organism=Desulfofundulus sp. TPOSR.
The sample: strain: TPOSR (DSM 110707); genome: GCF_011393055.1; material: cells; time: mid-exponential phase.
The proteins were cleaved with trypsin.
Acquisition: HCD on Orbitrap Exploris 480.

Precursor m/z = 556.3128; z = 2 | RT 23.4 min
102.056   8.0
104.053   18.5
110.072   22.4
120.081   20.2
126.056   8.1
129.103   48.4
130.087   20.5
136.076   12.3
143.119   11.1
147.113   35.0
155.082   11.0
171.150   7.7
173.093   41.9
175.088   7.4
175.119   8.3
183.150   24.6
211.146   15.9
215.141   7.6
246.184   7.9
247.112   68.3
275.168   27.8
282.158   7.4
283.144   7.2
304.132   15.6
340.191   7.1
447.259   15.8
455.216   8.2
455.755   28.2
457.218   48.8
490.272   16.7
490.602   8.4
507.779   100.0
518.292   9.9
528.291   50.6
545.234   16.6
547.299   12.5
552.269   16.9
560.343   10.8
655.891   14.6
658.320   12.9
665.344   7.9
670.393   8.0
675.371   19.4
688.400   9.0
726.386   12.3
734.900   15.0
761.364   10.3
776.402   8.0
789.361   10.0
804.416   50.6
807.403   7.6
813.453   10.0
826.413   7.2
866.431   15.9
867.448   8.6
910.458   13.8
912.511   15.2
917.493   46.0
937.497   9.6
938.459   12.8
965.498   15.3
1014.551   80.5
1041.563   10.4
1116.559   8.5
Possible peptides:
1. PPLEDISGGVK 0.90
Molecular formula: C49H82N12O17
Calculated mass: 1110.5921 Da
Bonds covered: 8 of 10
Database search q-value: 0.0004
Protein: Cobyrinate a,c-diamide synthase (cbiA, A0A1M6DAQ9)
Measured neutral mass: 1110.611 Da
Cleavage: one end was not made by the enzyme
Stretches of unproven order: S7-G9
Peak annotations: 102.06 -> imm E; 129.10 -> y(1)-H2O; 130.09 -> y(1)-NH3; 147.11 -> y(1); 246.18 -> y(2); 340.19 -> internal-PLE; 447.26 -> y(5); 455.22 -> internal-PLED; 507.78 -> y(10)++; 547.30 -> precursor-H2O++; 552.27 -> b(5); 560.34 -> y(6); 675.37 -> y(7); 804.42 -> y(8); 866.43 -> b(9); 917.49 -> y(9); 937.50 -> a(10); 965.50 -> b(10); 1014.55 -> y(10)